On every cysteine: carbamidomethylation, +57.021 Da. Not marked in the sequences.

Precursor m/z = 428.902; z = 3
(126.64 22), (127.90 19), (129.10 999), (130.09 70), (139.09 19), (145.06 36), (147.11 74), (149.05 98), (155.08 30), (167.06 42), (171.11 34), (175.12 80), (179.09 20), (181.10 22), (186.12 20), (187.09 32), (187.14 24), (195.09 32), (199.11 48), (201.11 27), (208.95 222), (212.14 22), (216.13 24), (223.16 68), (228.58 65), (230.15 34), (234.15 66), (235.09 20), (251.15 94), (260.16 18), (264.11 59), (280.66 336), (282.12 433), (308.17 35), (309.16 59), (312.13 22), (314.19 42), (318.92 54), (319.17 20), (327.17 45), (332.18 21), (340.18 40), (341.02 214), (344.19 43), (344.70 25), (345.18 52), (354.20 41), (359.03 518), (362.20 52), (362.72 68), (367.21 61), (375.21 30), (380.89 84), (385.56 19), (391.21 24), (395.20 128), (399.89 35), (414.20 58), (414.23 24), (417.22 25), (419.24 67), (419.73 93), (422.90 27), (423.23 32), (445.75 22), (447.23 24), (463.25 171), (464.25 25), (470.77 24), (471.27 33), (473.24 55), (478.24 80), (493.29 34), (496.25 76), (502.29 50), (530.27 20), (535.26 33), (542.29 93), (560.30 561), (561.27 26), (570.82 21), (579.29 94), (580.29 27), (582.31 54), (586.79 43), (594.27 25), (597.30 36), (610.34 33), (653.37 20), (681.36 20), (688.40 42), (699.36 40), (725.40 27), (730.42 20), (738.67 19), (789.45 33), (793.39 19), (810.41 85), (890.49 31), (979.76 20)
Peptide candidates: {"SGHLTTKPTQSK": "99%"}
Mods: none | Calculated monoisotopic mass: 1283.6834 Da | Explained intensity: 58% | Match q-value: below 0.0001 | Protein match: Kinesin-like protein KIF14 (KIF14, Q15058) | Location: 232-243 | Organism: Homo sapiens | Observed mass: 1283.684 Da | Order taken from the database: none
Labelled peaks: 147.11 is y1; 234.15 is y2; 362.20 is y3; 463.25 is y4; 560.30 is y5; 280.66 is y5++; 688.40 is y6; 344.70 is y6++; 789.45 is y7; 890.49 is y8; 445.75 is y8++; 502.29 is y9++; 570.82 is y10++; 380.89 is y10+++; 399.89 is y11+++; 145.06 is b2; 282.12 is b3; 395.20 is b4; 496.25 is b5; 597.30 is b6; 725.40 is b7; 129.10 is y1-H2O; 130.09 is y1-NH3; 216.13 is y2-H2O; 344.19 is y3-H2O; 345.18 is y3-NH3; 542.29 is y5-H2O; 493.29 is y9-H2O++; 264.11 is b3-H2O; 478.24 is b5-H2O; 579.29 is b6-H2O; 367.21 is a4; 422.90 is p-H2O+++; 423.23 is p-NH3+++; 308.17 is int. GHL; 309.16 is int. PTQ-H2O; 327.17 is int. PTQ; 414.20 is int. PTQS

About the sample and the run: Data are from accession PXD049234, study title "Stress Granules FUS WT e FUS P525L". The specimen is from Homo sapiens. Experimental condition: material: stress granule immunoprecipitate; genotype: FUS P525L; treatment: anti-GFP pull-down (GFP-G3BP1); stress: sodium arsenite 0.5 mM. The sample was digested using trypsin. Mass spectrometer: Orbitrap Exploris 480. Fragmentation method: HCD.